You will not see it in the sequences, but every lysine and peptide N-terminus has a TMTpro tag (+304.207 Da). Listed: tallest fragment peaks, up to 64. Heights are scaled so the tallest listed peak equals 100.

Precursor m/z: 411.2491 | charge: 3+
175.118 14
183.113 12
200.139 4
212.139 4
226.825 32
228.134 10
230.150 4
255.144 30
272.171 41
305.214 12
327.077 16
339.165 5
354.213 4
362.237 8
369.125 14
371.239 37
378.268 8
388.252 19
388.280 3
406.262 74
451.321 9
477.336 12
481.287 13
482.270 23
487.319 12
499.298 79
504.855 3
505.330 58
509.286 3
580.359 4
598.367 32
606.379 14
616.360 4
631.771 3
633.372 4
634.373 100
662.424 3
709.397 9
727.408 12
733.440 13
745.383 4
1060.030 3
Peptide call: TVEVQVPR
Confidence: 99%
PTMs: only the fixed ones
Formula: C48[13C]7H95N13[15N]2O16
Theoretical neutral mass: 1230.7257 Da
Error: -0.2 ppm
Intensity explained: 80%
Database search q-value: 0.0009
Protein: Uncharacterized protein (Bd2212, Q6ML11)
Organism: Bdellovibrio bacteriovorus
Neutral mass: 1230.725 Da
Order not fixed by the main ion series: none
Assigned peaks: 175.118 y1, 272.171 y2, 371.239 y3, 499.298 y4, 598.367 y5, 727.408 y6, 406.262 b1, 505.330 b2, 634.373 b3, 733.440 b4, 255.144 y2-NH3, 354.213 y3-NH3, 481.287 y4-H2O, 482.270 y4-NH3, 709.397 y6-H2O, 487.319 b2-H2O, 616.360 b3-H2O, 378.268 a1, 477.336 a2, 606.379 a3, 200.139 int. VQ-CO, 228.134 int. VQ, 305.214 tag ion

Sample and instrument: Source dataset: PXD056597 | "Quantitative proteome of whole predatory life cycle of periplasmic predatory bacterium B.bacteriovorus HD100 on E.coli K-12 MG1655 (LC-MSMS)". The sample derives from Bdellovibrio bacteriovorus HD100. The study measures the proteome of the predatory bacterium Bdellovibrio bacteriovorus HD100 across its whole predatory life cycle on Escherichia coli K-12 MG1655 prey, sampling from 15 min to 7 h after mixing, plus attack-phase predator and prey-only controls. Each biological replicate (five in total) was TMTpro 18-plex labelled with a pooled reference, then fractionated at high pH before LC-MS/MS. Sample details: strain: HD100 and K-12 MG1655; material: cell pellet; genotype: wild type; medium: Ca/HEPES buffer. Proteolysis: trypsin. MS used: Orbitrap Fusion Lumos.